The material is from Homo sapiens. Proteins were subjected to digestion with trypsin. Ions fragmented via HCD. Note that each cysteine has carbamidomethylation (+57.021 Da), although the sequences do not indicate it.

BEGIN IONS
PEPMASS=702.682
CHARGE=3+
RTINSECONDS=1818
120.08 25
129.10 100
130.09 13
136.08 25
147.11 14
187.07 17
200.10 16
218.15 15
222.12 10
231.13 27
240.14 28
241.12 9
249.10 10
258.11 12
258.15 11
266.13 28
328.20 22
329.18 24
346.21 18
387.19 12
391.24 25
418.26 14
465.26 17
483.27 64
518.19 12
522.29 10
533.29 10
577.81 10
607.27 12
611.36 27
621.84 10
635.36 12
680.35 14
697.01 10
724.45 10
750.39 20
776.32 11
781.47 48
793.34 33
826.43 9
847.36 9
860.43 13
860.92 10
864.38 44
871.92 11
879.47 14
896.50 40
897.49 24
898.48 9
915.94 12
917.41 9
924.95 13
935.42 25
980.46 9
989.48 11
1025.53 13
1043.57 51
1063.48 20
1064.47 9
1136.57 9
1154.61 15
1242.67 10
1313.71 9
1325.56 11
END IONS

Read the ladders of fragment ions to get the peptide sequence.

The precursor appears at m/z 702.682 with charge 3+; its neutral mass is 2105.024 Da.

y ladder from the C-terminus, baseline water + proton = 19.018:
y1 147.11: +128.09 = K
y2 218.15: +71.04 = A
y3 346.21: +128.06 = Q
y4 483.27: +137.06 = H
y5 611.36: +128.09 = K
y6 724.45: +113.09 = L/I
y7 781.47: +57.02 = G
y8 896.50: +115.03 = D
y9 1043.57: +147.07 = F
y11 1242.67: +199.10 = tentatively A + Q, order unknown
y12 1313.71: +71.04 = A
From the end of the y ladder to the whole peptide (MH+): 792.32 = an unread stretch

b ladder from the N-terminus, baseline proton = 1.007:
b2 258.15: +257.14 = tentatively E + K, or R + T, order unknown
b3 387.19: +129.04 = E
b5 607.27: +220.08 = tentatively G + Y, order unknown
b 793.34: +186.07 = tentatively W, or A + D, or E + G, order unknown
b 864.38: +71.04 = A
b 935.42: +71.04 = A
b 1063.48: +128.06 = Q
b 1325.56: +262.08 = tentatively D + F, or D + M(+15.99), or M + M, order unknown

Putting the steps together: (257.14 Da)E(220.08 Da)(186.07 Da)AAQFDGLKHQAK. This is not a full sequence. L stands for leucine or isoleucine, which have the same mass.

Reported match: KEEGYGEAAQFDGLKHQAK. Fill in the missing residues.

KE weighs 257.138, for the gap of 257.14.
GY weighs 220.085, for the gap of 220.08.
GE weighs 186.064, for the gap of 186.07.
Its calculated mass is 2105.018 Da, and the precursor gives 2105.024.

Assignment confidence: almost certain
Annotated peaks:
129.10,y1-H2O
483.27,y4
1043.57,y9
781.47,y7
864.38,b8
896.50,y8
793.34,b7
266.13,int HQ
240.14,b2-H2O
611.36,y5
935.42,b9
391.24,y7++
120.08,imm F
136.08,imm Y
329.18,y3-NH3
328.20,y3-H2O
1063.48,b10
750.39,y14++
346.21,y3
465.26,y4-H2O
187.07,int EG
200.10,int AQ
1154.61,y10-NH3
218.15,y2
879.47,y8-NH3
147.11,y1
130.09,y1-NH3
860.43,y16++
924.95,y17++
607.27,b5
258.11,int GEA
387.19,b3
915.94,y17-H2O++
258.15,b2
776.32,b7-NH3
871.92,b16-H2O++
989.48,y18++
1325.56,b12
697.01,p-NH3+++
1242.67,y11
522.29,y9++
724.45,y6
577.81,y10-NH3++
621.84,y11++
917.41,b9-H2O
847.36,b8-NH3
241.12,b2-NH3
1313.71,y12
980.46,b18++